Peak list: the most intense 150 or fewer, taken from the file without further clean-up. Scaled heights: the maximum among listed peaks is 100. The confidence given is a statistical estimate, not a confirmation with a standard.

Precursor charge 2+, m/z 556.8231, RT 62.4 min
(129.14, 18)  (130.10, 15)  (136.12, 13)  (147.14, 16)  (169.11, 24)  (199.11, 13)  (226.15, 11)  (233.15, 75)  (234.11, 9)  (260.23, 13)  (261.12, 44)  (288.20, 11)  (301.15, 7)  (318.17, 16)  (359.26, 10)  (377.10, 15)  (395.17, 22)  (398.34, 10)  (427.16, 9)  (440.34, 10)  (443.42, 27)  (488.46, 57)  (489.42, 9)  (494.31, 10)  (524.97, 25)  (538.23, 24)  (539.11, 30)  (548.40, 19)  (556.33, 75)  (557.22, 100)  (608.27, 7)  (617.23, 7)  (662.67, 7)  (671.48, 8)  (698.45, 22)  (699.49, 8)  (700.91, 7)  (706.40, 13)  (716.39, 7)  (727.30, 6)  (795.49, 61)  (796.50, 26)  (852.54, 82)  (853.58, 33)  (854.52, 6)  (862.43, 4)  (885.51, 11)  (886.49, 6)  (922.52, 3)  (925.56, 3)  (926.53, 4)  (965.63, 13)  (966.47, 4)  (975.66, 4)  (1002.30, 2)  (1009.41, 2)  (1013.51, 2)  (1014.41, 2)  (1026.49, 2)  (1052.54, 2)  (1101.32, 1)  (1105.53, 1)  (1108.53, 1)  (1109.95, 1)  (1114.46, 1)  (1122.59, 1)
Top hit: M[Oxidation]LGPPLEVLK [high, 99%]
PTMs: oxidation on M1
Formula: C51H89N11O14S
Matched intensity: 47%
Protein: Serine/threonine-protein kinase greatwall (MASTL, Q96GX5)
Protein positions: 635-644
Protein's organism: Homo sapiens
Observed mass: 1111.632 Da
Residues whose order the peaks leave open: P5-L6
Peak assignments: y(1)+ 147.14; y(2)+ 260.23; y(3)+ 359.26; y(4)+ 488.46; y(6)+ 698.45; y(7)+ 795.49; y(7)++ 398.34; y(8)+ 852.54; y(9)+ 965.63; b(2)+ 261.12; b(3)+ 318.17; y(1)-H2O+ 129.14; b(5)-H2O+ 494.31; a(2)+ 233.15; y(4)+ isotope 489.42; y(6)+ isotope 699.49; y(7)+ isotope 796.50; y(8)+ isotope 853.58

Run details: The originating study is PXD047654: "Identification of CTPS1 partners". Source organism: Homo sapiens. Sample details: strain: HEK293T; material: cells; extract: GFP-Trap immunoprecipitate, on-bead tryptic digest. Digestion was done with trypsin. The peptide ions were fragmented by HCD; the mass spectrometer was Orbitrap Fusion. Fragments were measured at unit resolution, so match them within 0.5 m/z.